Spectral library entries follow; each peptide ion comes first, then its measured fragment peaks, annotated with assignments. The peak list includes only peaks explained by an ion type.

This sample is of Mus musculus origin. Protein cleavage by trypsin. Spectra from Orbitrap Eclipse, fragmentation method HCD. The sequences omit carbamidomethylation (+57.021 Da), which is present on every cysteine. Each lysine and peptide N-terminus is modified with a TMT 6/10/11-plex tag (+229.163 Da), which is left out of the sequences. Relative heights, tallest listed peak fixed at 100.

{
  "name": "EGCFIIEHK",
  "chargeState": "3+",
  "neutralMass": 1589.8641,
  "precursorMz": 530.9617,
  "mz": [110.071, 120.081, 230.170, 257.171, 359.213, 376.276, 513.334, 548.270, 576.264, 642.377, 695.338, 723.332, 836.416],
  "intensity": [19, 20, 100, 8, 8, 52, 15, 10, 33, 8, 15, 24, 9],
  "ion": ["H immonium", "F immonium", "intact tag", "y2++", "b1", "y1", "y2", "a3", "b3", "y3", "a4", "b4", "b5"]
}
ID confidence: 0.99

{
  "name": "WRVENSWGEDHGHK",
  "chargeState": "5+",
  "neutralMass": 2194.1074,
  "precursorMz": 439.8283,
  "mz": [110.071, 159.092, 167.093, 195.088, 225.098, 230.170, 253.093, 257.171, 285.682, 286.679, 354.211, 376.276, 400.734, 411.724, 416.249, 457.756, 492.266, 495.751, 501.272, 504.756, 513.334, 555.324, 570.356, 654.392, 783.434],
  "intensity": [52, 100, 6, 16, 8, 57, 13, 9, 9, 19, 20, 66, 30, 7, 7, 28, 6, 6, 11, 17, 33, 20, 52, 11, 7],
  "ion": ["H immonium", "W immonium", "int. HG-CO", "int. HG", "int. DH-CO", "intact tag", "int. DH", "y2++", "y3++", "b2++", "y4++", "y1", "b4++", "y5++", "b1", "b5++", "b6-H2O++", "y7-H2O++", "b6++", "y7++", "y2", "b2-NH3", "y3", "b3-NH3", "b4-NH3"]
}
ID confidence: 0.99

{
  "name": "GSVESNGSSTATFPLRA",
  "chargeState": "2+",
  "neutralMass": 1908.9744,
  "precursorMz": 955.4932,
  "mz": [120.081, 183.149, 187.107, 211.144, 229.129, 230.170, 259.197, 287.191, 342.213, 346.228, 374.223, 439.266, 445.297, 456.292, 473.292, 574.339, 602.334, 689.366, 803.408, 860.429, 947.465],
  "intensity": [15, 25, 7, 12, 14, 100, 11, 24, 7, 32, 48, 21, 25, 13, 27, 10, 33, 10, 11, 8, 7],
  "ion": ["F immonium", "int. PL-CO", "int. SV", "int. PL", "y2-NH3", "intact tag", "a1", "b1", "y3-NH3", "a2", "b2", "y4-NH3", "a3", "y4", "b3", "a4", "b4", "b5", "b6", "b7", "b8"]
}
ID confidence: 0.99

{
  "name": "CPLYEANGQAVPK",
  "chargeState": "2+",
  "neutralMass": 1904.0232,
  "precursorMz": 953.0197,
  "mz": [136.076, 183.149, 186.087, 211.144, 230.170, 243.108, 293.113, 362.206, 364.150, 374.207, 376.275, 390.200, 473.328, 487.253, 503.249, 572.342, 572.396, 600.337, 735.405, 763.399, 892.441, 963.477],
  "intensity": [11, 13, 4, 11, 100, 3, 8, 35, 3, 3, 21, 38, 44, 7, 4, 10, 3, 19, 5, 9, 9, 3],
  "ion": ["Y immonium", "int. PL-CO", "int. AN", "int. PL", "intact tag", "int. ANG", "int. YE", "a1", "int. YEA", "int. PLY", "y1", "b1", "y2", "b2", "int. PLYE", "a3", "y3", "b3", "a4", "b4", "b5", "b6"]
}
ID confidence: 0.99

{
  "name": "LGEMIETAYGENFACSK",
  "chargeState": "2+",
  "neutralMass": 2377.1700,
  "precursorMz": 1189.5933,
  "mz": [120.081, 136.076, 230.170, 315.259, 343.254, 376.276, 400.276, 463.308, 501.323, 529.318, 623.338, 632.363, 660.358, 694.375, 745.447, 773.442, 902.484],
  "intensity": [6, 7, 100, 13, 12, 24, 9, 9, 12, 35, 10, 8, 22, 5, 5, 9, 11],
  "ion": ["F immonium", "Y immonium", "intact tag", "a1", "b1", "y1", "b2", "y2", "a3", "b3", "y3", "a4", "b4", "y4", "a5", "b5", "b6"]
}
ID confidence: 0.99